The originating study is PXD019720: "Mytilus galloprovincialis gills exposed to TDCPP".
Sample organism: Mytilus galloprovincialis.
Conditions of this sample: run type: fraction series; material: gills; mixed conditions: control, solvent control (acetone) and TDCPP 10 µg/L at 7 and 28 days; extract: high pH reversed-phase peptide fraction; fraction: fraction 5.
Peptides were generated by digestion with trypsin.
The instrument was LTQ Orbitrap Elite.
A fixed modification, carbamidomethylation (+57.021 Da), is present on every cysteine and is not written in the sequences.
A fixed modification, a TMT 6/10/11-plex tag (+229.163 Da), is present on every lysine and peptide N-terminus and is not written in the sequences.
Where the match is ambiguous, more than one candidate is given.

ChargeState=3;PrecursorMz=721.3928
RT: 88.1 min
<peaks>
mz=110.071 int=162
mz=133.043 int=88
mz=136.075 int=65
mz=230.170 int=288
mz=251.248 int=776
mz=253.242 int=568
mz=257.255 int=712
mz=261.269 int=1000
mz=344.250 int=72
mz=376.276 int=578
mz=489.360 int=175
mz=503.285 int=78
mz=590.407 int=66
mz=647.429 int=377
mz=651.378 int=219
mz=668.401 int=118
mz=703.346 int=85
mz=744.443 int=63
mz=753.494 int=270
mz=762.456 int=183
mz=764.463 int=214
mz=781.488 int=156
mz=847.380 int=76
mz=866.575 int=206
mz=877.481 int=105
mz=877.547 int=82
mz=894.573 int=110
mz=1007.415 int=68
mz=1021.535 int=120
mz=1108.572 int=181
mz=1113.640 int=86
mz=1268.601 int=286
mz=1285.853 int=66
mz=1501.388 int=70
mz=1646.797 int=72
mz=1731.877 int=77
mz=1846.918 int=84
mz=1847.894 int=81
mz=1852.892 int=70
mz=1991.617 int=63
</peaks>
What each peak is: Imm-C(cam) = 133.043 | tag ion = 230.170 | y1 = 376.276 | y2 = 489.360 | y3 = 590.407 | y4 = 647.429 | b4-NH3 = 651.378 | b4 = 668.401 | y5-H2O = 744.443 | a5 = 753.494 | y5 = 762.456 | b5-NH3 = 764.463 | b5 = 781.488 | a6 = 866.575 | y6 = 877.481 | b6-NH3 = 877.547 | b6 = 894.573 | y8 = 1021.535 | y9 = 1108.572 | y10 = 1268.601
Peptide: RGPQIICSGSDDGTIK (prob. 99%)
PTMs: only the fixed ones; Elemental formula: C85[13C]8H158N24[15N]2O30S; Monoisotopic mass: 2161.1567 Da; Precursor error: -0.1 ppm; Bonds covered: 11 of 15; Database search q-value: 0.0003; Protein match: U5 small nuclear ribonucleoprotein 40 kDa protein (MGAL_10B092285A, A0A8B6GZM8); Location: 150-165; Measured neutral mass: 2161.157 Da